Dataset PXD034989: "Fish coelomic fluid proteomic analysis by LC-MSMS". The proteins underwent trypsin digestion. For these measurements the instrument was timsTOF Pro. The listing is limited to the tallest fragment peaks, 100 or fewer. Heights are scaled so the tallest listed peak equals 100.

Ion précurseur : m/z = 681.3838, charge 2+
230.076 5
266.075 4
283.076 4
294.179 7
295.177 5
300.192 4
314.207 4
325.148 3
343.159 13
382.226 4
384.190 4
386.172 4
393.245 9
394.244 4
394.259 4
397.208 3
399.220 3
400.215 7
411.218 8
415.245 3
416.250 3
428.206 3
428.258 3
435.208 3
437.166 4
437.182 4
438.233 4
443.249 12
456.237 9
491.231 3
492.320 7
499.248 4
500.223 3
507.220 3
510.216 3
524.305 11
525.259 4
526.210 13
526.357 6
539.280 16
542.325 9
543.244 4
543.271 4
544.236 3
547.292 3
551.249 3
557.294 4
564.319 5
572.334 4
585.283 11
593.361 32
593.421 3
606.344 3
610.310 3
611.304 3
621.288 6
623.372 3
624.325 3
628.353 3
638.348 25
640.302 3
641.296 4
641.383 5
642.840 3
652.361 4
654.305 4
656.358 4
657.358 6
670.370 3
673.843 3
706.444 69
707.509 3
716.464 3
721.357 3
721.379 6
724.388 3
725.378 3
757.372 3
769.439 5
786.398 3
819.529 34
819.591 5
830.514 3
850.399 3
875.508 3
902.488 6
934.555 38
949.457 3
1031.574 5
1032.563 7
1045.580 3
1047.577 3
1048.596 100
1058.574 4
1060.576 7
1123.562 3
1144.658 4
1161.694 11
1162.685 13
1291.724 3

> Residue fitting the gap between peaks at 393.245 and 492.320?
It works out to 99.075, which fits valine (V) (residue mass 99.068).

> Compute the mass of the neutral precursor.
From (m/z − 1.00728) × 2 we get 1360.753 Da.

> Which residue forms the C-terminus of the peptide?
Lysine, symbol K.

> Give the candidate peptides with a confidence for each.
AEINDLLTVVFK
Match probability: 99%

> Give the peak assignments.
ND internal (230.076); y(2)+ (294.179); TVV internal (300.192); LTV internal (314.207); IND internal (343.159); y(3)+ (393.245); a(4)+ (400.215); b(4)+ (428.206); DLLT internal (443.249); y(4)+ (492.320); b(5)-NH3+ (526.210); b(5)+ (543.244); y(10)-H2O++ (572.334); y(5)+ (593.361); y(6)+ (706.444); y(7)+ (819.529); y(8)+ (934.555); y(9)-NH3+ (1031.574); y(9)+ (1048.596); y(10)-NH3+ (1144.658)

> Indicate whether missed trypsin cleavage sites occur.
Count: 0.

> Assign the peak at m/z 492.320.
The peak at m/z 492.320 is assigned to y(4)+, which represents the last 4 residues (VVFK), charge 1+.

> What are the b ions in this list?
b4 and b5.